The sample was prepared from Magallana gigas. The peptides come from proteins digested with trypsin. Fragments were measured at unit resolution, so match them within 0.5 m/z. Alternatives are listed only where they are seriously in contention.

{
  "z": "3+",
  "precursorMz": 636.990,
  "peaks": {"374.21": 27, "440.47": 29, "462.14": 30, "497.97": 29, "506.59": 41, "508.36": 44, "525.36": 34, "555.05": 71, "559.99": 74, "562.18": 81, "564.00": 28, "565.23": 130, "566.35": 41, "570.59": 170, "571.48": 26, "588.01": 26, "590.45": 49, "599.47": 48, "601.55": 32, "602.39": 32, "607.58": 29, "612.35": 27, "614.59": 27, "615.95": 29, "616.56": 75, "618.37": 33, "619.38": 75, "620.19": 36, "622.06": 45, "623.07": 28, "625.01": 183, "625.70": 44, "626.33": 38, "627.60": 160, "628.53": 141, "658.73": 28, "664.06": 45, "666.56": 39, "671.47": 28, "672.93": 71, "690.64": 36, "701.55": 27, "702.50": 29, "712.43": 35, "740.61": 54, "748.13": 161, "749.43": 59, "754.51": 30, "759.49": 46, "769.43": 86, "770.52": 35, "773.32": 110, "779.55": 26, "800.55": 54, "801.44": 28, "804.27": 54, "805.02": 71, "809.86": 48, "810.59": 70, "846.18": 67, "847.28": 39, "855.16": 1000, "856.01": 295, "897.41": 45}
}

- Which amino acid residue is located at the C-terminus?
  It is arginine (R).

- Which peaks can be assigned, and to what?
  y(4) 508.36, y(5) 565.23, y(6) 712.43, y(7) 769.43, y(13)++ 748.13, y(15)++ 855.16, b(7) 800.55, b(10)-H2O++ or b(10)-NH3++ 562.18, y(15)+++ or b(10)++ 570.59, y(5) isotope 566.35, y(7) isotope 770.52, b(7) isotope 801.44

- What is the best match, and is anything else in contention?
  {"TVTLDRNPDQGFGFSVR": "99%"}

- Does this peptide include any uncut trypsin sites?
  1 in total, after R6.

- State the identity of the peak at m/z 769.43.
  m/z 769.43 is identified as y(7), representing the last 7 residues (GFGFSVR), charge 1+.